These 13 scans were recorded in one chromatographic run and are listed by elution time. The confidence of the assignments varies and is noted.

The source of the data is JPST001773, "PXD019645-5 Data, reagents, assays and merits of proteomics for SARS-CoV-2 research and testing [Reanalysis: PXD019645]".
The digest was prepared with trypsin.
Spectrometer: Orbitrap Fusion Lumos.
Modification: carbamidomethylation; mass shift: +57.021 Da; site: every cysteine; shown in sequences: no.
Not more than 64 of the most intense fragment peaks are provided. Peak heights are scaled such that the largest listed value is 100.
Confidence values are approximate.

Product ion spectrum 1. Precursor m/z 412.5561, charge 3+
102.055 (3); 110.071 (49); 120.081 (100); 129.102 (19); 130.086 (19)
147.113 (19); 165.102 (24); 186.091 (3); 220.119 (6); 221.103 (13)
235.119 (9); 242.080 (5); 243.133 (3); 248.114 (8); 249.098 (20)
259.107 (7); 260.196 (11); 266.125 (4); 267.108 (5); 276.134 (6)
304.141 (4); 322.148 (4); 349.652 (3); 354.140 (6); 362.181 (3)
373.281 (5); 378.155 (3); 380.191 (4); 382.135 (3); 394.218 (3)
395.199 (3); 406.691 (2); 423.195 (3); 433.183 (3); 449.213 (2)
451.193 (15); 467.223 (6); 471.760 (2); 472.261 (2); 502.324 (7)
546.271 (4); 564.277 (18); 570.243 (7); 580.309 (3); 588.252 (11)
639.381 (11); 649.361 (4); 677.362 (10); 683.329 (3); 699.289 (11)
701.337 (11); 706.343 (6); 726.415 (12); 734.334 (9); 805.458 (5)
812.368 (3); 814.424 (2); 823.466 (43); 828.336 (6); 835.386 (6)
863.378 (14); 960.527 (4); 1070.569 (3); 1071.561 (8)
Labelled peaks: 102.055 immonium E | 110.071 immonium H | 120.081 immonium F | 129.102 y1-H2O | 130.086 y1-NH3 | 147.113 y1 | 235.119 int(HP) | 243.133 int(EL) | 249.098 int(HE-H2O) | 259.107 b2-NH3 | 260.196 y2 | 266.125 int(QH) | 267.108 int(HE) | 276.134 b2 | 304.141 int(HPS-H2O) | 322.148 int(HPS) | 354.140 int(SHE) | 362.181 int(HEL-H2O) | 373.281 y3 | 380.191 int(HEL) | 451.193 int(PSHE) | 467.223 int(SHEL) | 471.760 y8-H2O++ | 472.261 y8-H2O++ iso1 | 502.324 y4 | 564.277 int(PSHEL) | 639.381 y5 | 677.362 int(PSHELL) | 706.343 a6 | 726.415 y6 | 734.334 b6 | 805.458 y7-H2O | 823.466 y7 | 835.386 a7 | 863.378 b7 | 960.527 y8 | 1070.569 y9-H2O | 1071.561 y9-NH3
Possible identities:
1. FQHPSHELLK 99%

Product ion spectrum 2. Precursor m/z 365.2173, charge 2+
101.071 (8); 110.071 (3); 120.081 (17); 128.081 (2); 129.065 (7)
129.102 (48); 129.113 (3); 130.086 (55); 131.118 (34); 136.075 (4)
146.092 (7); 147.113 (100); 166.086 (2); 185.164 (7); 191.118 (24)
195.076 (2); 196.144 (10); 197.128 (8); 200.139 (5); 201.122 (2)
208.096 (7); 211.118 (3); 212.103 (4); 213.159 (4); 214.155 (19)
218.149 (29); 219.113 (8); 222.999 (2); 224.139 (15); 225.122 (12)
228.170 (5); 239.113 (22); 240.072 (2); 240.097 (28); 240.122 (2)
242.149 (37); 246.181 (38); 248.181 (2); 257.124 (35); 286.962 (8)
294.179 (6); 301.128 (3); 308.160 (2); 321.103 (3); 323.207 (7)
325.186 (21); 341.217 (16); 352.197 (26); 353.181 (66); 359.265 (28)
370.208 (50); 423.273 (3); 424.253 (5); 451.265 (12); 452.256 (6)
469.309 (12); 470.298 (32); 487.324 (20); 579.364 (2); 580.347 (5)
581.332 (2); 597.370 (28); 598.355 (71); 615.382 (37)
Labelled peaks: none
Possible identities: unassigned

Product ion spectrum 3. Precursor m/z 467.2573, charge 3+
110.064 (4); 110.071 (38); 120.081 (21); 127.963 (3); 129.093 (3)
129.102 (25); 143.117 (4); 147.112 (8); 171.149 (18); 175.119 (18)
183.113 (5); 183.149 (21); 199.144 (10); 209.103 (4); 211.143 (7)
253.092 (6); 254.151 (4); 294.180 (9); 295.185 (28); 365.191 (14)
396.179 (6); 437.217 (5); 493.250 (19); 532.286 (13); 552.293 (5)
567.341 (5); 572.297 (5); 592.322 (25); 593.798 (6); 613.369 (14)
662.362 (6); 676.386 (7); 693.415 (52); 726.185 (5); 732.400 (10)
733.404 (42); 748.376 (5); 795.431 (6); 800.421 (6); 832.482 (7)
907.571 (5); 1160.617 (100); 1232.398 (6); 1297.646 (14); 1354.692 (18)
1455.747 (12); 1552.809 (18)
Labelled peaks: none
Possible identities: unknown

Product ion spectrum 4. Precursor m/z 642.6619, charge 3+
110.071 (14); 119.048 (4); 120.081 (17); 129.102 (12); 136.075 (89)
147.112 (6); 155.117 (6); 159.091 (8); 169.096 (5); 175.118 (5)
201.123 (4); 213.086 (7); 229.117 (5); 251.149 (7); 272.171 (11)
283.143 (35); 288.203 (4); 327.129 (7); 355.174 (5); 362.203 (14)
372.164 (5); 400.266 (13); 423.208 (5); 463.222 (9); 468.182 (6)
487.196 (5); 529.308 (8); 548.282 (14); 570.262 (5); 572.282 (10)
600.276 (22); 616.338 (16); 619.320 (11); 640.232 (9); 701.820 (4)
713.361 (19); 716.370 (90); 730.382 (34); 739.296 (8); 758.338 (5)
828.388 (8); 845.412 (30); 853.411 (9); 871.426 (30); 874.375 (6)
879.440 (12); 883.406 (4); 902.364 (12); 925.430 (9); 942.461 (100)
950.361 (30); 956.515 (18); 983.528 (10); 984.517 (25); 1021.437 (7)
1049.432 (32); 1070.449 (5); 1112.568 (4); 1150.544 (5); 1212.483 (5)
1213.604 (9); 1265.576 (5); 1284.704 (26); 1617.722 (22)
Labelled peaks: 110.071 immonium H | 120.081 immonium F | 175.118 y1 | 201.123 a2 | 213.086 int(PD) | 229.117 b2 | 251.149 int(HI) | 272.171 y2 | 327.129 int(PDN) | 372.164 int(SFH) | 400.266 y3 | 423.208 y7++ | 463.222 b4 | 487.196 int(DSFH) | 529.308 y4 | 572.282 a5 | 600.276 b5 | 616.338 y5 | 713.361 b6 | 730.382 y6 | 828.388 y7-NH3 | 845.412 y7 | 853.411 b8-H2O | 871.426 b8 | 925.430 y8-NH3 | 942.461 y8 | 956.515 a9 | 984.517 b9 | 1112.568 y10 | 1213.604 y11
Possible identities:
1. IDSFHITGLPDNSEKPR 99%

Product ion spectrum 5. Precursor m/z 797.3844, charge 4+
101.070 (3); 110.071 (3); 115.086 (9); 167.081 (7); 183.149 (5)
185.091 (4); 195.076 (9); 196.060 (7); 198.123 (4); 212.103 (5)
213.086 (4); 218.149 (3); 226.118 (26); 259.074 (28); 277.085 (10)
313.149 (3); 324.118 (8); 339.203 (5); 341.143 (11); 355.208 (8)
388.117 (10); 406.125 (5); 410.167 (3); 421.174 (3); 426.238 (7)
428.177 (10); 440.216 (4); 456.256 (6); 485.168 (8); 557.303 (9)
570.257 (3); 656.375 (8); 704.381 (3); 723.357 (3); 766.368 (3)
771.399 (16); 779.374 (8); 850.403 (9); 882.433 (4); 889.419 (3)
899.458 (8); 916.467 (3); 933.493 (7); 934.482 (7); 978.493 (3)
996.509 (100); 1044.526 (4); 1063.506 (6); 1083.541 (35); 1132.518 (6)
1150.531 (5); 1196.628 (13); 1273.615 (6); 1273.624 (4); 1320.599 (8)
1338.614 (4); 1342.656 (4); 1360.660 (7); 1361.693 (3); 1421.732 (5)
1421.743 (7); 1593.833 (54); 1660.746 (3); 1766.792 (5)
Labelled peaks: 101.070 immonium Q | 110.071 immonium H | 167.081 int(SP-H2O) | 185.091 int(SP) | 198.123 int(QP-CO) | 212.103 int(PN) | 213.086 b2-CH4SO | 218.149 y2 | 226.118 int(QP) | 259.074 b2-H2O | 277.085 b2 | 313.149 int(SPQ) | 339.203 int(PQL) | 341.143 int(PNE) | 355.208 y3 | 388.117 b3-H2O | 406.125 b3 | 428.177 int(PNES) | 440.216 int(PQDV) | 456.256 y4 | 485.168 b4-H2O | 557.303 y5 | 656.375 y6 | 771.399 y7 | 882.433 y8-NH3 | 899.458 y8 | 978.493 y9-H2O | 996.509 y9 | 1083.541 y10 | 1196.628 y11 | 1320.599 b11-H2O | 1338.614 b11 | 1421.743 y13 | 1660.746 b14-H2O
Possible identities:
1. EM(+15.99)EPLGWIHTQPNESPQLSPQDVTTHAK 99%

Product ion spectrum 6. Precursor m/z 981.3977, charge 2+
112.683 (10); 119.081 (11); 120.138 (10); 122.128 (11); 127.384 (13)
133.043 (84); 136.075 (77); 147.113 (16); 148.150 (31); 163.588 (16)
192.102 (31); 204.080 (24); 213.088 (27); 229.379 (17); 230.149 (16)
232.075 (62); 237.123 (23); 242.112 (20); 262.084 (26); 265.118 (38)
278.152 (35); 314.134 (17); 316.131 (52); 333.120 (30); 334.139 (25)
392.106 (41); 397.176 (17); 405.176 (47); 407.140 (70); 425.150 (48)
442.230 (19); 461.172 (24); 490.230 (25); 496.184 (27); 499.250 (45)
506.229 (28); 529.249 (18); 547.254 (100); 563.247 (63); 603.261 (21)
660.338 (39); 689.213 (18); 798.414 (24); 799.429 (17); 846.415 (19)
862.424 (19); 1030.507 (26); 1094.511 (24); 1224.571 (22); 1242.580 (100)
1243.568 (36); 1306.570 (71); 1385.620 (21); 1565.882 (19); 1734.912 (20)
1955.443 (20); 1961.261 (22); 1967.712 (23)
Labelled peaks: 133.043 immonium C(cam) | 136.075 immonium Y | 147.113 y1 | 237.123 a2 | 265.118 b2 | 278.152 y2 | 314.134 int(PDT) | 333.120 int(TCA) | 392.106 int(CAC) | 407.140 b3-H2O | 425.150 b3 | 461.172 int(PDTM(+15.99)) | 490.230 y4 | 496.184 b4 | 529.249 y5-H2O | 547.254 y5 | 660.338 y6 | 846.415 y7 | 1030.507 y9-CH4SO | 1094.511 y9 | 1242.580 y11-CH4SO | 1306.570 y11
Possible identities:
1. YTCACPDTM(+15.99)WLGPDMK 99%

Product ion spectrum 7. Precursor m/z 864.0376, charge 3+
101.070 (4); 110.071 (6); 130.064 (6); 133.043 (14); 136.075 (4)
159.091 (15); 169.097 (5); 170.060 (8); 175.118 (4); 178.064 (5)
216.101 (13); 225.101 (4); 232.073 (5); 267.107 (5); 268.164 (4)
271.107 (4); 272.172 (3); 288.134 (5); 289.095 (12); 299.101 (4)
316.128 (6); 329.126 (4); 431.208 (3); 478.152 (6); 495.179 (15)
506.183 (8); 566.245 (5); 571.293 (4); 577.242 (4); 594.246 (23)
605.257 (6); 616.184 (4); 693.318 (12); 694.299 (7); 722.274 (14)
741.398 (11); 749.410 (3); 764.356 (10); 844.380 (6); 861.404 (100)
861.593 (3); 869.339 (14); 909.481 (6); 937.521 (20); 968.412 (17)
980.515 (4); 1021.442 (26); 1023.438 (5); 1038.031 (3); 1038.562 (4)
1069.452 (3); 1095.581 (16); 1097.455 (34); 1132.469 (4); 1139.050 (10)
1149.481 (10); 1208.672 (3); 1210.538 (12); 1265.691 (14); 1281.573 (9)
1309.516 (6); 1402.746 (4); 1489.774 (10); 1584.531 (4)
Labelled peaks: 101.070 immonium Q | 110.071 immonium H | 133.043 immonium C(cam) | 136.075 immonium Y | 169.097 int(PA) | 175.118 y1 | 232.073 int(AC) | 267.107 int(EH) | 268.164 int(PAV) | 289.095 int(CQ) | 329.126 int(CPA) | 431.208 y7++ | 478.152 y3-NH3 | 495.179 y3 | 594.246 y4 | 693.318 y5 | 722.274 b5 | 764.356 y6 | 844.380 y7-NH3 | 861.404 y7 | 869.339 b6 | 968.412 b7 | 1021.442 y8 | 1069.452 a8 | 1097.455 b8 | 1132.469 y18++ | 1149.481 y9 | 1210.538 b9 | 1281.573 b10 | 1309.516 y10
Possible identities:
1. YYEHEFVELACQCPAVVCCR 99%

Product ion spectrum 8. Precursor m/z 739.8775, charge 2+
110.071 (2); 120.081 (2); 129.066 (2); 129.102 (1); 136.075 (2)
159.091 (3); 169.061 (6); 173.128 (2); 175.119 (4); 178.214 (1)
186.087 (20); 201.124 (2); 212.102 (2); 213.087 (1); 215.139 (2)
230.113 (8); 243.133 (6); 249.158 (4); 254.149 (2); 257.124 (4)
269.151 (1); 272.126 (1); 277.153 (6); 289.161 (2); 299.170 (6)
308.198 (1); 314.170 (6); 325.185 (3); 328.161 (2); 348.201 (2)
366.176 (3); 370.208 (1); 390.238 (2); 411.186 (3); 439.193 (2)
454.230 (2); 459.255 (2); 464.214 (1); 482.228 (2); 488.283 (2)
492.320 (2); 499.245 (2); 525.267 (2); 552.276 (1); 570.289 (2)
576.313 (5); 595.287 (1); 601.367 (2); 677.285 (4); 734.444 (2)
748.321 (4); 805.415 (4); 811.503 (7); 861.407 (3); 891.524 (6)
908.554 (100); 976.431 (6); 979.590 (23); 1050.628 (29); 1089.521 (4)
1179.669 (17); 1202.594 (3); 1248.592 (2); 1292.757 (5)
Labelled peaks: 136.075 immonium Y | 175.119 y1 | 249.158 a2 | 277.153 b2 | 289.161 y2 | 390.238 b3 | 677.285 y6 | 748.321 y7 | 861.407 y8 | 976.431 y9 | 1089.521 y10 | 1202.594 y11
Possible identities:
1. LYLIDLAGSEDNR 90%

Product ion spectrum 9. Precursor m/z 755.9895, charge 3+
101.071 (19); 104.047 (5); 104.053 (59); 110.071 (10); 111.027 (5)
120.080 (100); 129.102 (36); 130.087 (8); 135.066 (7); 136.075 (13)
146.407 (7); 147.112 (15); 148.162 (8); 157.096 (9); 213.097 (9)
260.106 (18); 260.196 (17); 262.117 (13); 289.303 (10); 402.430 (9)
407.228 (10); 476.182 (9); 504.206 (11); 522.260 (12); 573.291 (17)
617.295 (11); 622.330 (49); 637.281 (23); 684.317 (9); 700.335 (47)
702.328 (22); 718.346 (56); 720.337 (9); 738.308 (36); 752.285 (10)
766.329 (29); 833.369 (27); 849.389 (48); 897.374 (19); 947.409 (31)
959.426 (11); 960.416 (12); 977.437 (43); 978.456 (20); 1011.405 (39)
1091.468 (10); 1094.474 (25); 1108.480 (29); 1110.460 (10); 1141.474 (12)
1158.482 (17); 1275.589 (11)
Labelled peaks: 101.071 immonium Q | 104.053 immonium M | 120.080 immonium F | 129.102 y1-H2O | 130.087 y1-NH3 | 147.112 y1 | 260.106 int(MQ) | 260.196 y2 | 262.117 int(FN) | 407.228 y3 | 504.206 b4 | 522.260 y4 | 617.295 b5 | 637.281 y5 | 700.335 b6-H2O | 702.328 y6-CH4SO | 718.346 b6 | 766.329 y6 | 833.369 y7-CH4SO | 849.389 b7 | 897.374 y7 | 947.409 y8-CH4SO | 959.426 b8-H2O | 960.416 b8-NH3 | 977.437 b8 | 1011.405 y8 | 1091.468 b9-NH3 | 1094.474 y9-CH4SO | 1108.480 b9 | 1141.474 y9-NH3 | 1158.482 y9
Possible identities:
1. KMEDLTMQMFNMEDDM(+15.99)LK 99%

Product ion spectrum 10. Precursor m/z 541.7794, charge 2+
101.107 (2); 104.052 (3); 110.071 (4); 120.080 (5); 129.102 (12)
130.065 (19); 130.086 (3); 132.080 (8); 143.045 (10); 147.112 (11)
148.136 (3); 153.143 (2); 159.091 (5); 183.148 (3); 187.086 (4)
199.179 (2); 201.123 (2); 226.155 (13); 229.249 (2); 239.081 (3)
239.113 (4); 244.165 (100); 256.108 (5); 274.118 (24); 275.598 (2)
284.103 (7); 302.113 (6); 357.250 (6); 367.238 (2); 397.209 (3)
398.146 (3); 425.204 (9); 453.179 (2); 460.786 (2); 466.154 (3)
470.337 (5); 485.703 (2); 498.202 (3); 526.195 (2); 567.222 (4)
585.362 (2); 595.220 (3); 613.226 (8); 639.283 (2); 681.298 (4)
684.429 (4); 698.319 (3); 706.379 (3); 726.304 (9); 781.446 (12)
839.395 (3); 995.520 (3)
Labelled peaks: none
Possible identities: not identified

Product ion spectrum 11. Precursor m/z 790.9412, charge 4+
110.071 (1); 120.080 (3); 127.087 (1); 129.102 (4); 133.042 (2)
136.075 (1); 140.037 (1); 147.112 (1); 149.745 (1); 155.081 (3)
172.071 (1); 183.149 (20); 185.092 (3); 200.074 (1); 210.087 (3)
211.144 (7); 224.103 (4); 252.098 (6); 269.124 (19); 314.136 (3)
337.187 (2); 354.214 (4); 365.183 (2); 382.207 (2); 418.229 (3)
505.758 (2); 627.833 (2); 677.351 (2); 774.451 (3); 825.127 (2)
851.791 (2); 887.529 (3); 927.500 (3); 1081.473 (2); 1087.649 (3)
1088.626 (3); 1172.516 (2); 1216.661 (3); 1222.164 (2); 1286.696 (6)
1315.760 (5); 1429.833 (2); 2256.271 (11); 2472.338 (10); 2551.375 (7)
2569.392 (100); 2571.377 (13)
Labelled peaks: 110.071 immonium H | 120.080 immonium F | 127.087 int(GP-CO) | 129.102 y1-H2O | 147.112 y1 | 155.081 int(GP) | 172.071 b2 | 183.149 int(PL-CO) | 185.092 int(PS) | 211.144 int(PL) | 252.098 b3-NH3 | 269.124 b3 | 314.136 int(PSE) | 354.214 a4 | 365.183 b4-NH3 | 382.207 b4 | 418.229 y4 | 774.451 y7 | 887.529 y8 | 1087.649 y10 | 1315.760 y12 | 2256.271 y21 | 2472.338 y23 | 2551.375 y24-H2O | 2569.392 y24
Possible identities:
1. NGPLPIPSEGSGFTKLHLVESLLSRIPSSK 90%

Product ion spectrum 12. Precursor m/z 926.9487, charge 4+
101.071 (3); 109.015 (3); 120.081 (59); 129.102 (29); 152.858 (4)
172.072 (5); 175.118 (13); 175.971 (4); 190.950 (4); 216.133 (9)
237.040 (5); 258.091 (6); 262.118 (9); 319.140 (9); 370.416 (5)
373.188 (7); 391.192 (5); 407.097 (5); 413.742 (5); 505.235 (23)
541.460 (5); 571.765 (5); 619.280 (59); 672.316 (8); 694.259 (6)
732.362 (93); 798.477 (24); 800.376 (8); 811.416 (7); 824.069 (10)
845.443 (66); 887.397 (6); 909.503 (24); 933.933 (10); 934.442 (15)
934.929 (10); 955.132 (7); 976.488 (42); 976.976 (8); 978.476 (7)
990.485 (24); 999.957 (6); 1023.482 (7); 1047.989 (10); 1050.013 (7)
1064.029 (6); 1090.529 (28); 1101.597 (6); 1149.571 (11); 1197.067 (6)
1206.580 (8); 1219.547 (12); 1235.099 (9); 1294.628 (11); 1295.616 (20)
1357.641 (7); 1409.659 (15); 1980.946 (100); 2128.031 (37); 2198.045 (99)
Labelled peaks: 120.081 immonium F | 172.072 int(NG) | 175.118 y1 | 216.133 int(SK) | 258.091 int(PC) | 262.118 int(FN) | 319.140 int(NGF) | 391.192 y3 | 505.235 y5 | 619.280 y6 | 732.362 y7 | 845.443 y8 | 933.933 b17++ | 934.442 b17++ iso1 | 976.488 y9 | 990.485 b18++ | 1047.989 y20-NH3++ | 1090.529 y10 | 1197.067 b22-H2O++ | 1294.628 y12 | 2198.045 b20
Possible identities:
1. LSKPCCYIFPGGRGDSALFAVNGFNMLINGGSER 90%

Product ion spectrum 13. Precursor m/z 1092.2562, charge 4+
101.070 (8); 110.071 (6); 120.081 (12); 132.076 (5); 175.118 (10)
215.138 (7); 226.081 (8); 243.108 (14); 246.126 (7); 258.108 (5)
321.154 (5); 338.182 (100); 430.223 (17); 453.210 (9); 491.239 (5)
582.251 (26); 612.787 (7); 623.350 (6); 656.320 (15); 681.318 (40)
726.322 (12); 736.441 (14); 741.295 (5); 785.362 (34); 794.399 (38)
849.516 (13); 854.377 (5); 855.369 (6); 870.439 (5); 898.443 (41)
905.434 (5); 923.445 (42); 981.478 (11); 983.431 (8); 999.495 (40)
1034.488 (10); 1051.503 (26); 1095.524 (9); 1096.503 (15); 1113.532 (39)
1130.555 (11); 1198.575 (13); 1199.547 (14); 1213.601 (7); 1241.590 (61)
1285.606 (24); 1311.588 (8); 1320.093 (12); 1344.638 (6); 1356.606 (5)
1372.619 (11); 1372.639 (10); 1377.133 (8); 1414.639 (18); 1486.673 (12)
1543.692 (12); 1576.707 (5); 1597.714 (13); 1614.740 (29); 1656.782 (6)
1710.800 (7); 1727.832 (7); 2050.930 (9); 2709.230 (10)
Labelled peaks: 101.070 immonium Q | 110.071 immonium H | 120.081 immonium F | 175.118 y1 | 215.138 int(LT) | 243.108 int(NQ) | 246.126 a2 | 258.108 int(EQ) | 321.154 y2-NH3 | 338.182 y2 | 430.223 b3 | 453.210 y3 | 491.239 b8-H2O++ | 582.251 y4 | 612.787 b10-NH3++ | 656.320 b5 | 681.318 y5 | 785.362 b6 | 794.399 y6 | 898.443 b7 | 905.434 y7-H2O | 923.445 y7 | 981.478 b8-H2O | 999.495 b8 | 1034.488 y8-NH3 | 1051.503 y8 | 1095.524 b9-H2O | 1096.503 b9-NH3 | 1113.532 b9 | 1198.575 y9 | 1213.601 a10 | 1241.590 b10 | 1285.606 y10 | 1311.588 y21-NH3++ | 1320.093 y21++ | 1344.638 a11 | 1372.639 b11 | 1414.639 y11 | 1486.673 b12 | 1543.692 y12 | 1597.714 b13-NH3 | 1614.740 b13 | 1656.782 y13 | 1710.800 b14-NH3 | 1727.832 b14 | 2050.930 y16
Possible identities:
1. CLRPEELTNQMNQIEISMQHEQLEESFQELVEDYR 99%